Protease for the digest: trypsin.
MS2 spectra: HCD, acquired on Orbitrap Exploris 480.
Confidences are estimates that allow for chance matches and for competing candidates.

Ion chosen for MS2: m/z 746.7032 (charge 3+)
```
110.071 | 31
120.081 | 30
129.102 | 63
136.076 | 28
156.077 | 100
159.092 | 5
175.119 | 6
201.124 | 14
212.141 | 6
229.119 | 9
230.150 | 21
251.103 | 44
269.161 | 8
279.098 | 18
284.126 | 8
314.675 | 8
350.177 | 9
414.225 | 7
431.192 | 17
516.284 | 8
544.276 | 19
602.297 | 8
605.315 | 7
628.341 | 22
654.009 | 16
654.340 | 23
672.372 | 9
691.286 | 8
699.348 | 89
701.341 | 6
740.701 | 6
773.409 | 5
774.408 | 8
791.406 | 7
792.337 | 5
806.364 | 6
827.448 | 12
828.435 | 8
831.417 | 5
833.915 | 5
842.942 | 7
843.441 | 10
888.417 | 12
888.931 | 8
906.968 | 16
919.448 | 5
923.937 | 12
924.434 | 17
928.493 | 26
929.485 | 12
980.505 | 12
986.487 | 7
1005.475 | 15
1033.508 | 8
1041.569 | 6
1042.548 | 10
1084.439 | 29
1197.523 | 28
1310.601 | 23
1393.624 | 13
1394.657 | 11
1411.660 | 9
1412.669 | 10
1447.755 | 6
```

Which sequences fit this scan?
{"DYFGAHTYELLTKPGEFIH": "confident, 99%"}

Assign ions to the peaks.
| m/z | ion |
|---|---|
| 110.07 | H immonium |
| 120.08 | F immonium |
| 136.08 | Y immonium |
| 156.08 | y1 |
| 212.14 | internal-TK-H2O |
| 230.15 | internal-TK |
| 251.10 | a2 |
| 269.16 | y2 |
| 279.10 | b2 |
| 284.13 | internal-PGE |
| 350.18 | y6 2+ |
| 414.23 | y7 2+ |
| 431.19 | internal-PGEF |
| 544.28 | internal-PGEFI |
| 602.30 | y5 |
| 654.01 | y17 3+ |
| 654.34 | y17 3+ isotope |
| 691.29 | b6 |
| 699.35 | y6 |
| 740.70 | prec-H2O 3+ |
| 774.41 | y13 2+ |
| 792.34 | b7 |
| 827.45 | y7 |
| 842.94 | y14 2+ |
| 843.44 | y14 2+ isotope |
| 906.97 | y16 2+ |
| 928.49 | y8 |
| 980.51 | y17 2+ |
| 1033.51 | b18-NH3 2+ |
| 1041.57 | y9 |
| 1084.44 | b9 |
| 1197.52 | b10 |
| 1310.60 | b11 |
| 1411.66 | b12 |
| 1412.67 | b12 isotope |